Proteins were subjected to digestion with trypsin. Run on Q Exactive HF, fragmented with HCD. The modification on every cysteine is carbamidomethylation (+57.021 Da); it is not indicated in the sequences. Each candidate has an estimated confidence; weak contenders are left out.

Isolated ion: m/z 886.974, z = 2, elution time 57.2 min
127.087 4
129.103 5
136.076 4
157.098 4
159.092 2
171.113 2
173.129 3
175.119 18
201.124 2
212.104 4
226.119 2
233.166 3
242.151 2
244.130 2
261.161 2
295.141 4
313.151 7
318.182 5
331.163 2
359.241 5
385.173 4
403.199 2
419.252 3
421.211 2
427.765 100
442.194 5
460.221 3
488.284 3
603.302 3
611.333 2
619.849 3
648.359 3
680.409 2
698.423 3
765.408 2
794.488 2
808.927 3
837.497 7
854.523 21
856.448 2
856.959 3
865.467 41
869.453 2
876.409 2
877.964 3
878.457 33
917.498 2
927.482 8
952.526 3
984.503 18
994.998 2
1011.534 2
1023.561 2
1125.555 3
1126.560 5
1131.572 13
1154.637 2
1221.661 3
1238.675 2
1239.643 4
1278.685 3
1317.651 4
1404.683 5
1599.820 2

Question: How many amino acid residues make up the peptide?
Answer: Number of residues: 16.

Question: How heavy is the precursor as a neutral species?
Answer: 1771.933 Da, from (m/z − 1.00728) × 2.

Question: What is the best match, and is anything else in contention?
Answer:
  [Carbamyl]-LSSFGPTADPLREIAR (high, 90%)

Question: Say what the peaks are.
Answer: 129.103 a1+; 157.098 b1+; 175.119 y1+; 226.119 b2-H2O+; 244.130 b2+; 313.151 b3-H2O+; 331.163 b3+; 359.241 y3+; 385.173 internal PTAD; 403.199 internal FGPT; 460.221 b4-H2O+; 488.284 y4+; 611.333 y11-NH3++; 619.849 y11++; 648.359 y12++; 680.409 internal PLREIA; 765.408 y14++; 808.927 y15++; 837.497 y7-NH3+; 854.523 y7+; 877.964 p-H2O++; 878.457 p-NH3++; 952.526 y8-NH3+; 1023.561 y9-NH3+; 1221.661 y11-NH3+; 1278.685 y12-NH3+; 1599.820 y15-NH3+